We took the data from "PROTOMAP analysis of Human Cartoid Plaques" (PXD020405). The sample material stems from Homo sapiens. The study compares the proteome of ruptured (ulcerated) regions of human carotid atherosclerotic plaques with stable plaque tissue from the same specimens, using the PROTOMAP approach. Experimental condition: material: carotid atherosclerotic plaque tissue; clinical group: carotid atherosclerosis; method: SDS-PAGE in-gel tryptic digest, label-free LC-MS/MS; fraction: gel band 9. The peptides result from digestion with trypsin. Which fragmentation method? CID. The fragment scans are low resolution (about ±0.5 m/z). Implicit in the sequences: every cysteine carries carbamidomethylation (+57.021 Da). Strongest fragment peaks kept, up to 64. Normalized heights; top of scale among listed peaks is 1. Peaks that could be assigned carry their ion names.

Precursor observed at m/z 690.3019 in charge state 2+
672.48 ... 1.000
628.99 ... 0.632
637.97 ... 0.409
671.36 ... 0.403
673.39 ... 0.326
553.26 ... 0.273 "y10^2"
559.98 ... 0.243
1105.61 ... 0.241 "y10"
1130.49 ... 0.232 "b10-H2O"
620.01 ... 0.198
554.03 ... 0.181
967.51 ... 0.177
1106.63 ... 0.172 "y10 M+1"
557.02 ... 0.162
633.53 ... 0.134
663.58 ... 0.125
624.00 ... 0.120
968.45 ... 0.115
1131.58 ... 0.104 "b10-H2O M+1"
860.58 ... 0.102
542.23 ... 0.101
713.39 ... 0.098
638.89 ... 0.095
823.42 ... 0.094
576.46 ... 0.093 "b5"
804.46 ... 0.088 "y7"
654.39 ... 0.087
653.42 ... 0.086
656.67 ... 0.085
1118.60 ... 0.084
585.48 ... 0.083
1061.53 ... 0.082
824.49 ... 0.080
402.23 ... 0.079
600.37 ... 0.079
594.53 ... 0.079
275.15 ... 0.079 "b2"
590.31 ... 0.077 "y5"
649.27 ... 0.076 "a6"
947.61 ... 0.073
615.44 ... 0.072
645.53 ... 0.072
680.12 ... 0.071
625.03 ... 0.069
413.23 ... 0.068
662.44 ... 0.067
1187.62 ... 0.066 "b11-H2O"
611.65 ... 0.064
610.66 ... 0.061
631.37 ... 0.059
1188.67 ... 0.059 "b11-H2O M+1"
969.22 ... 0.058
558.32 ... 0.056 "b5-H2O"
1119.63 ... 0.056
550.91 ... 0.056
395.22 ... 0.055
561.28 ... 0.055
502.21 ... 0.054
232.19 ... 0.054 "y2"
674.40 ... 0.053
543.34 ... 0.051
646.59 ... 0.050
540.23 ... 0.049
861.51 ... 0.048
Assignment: CNPGFTLNEDGR 0.35
Neutral mass: 1378.589 Da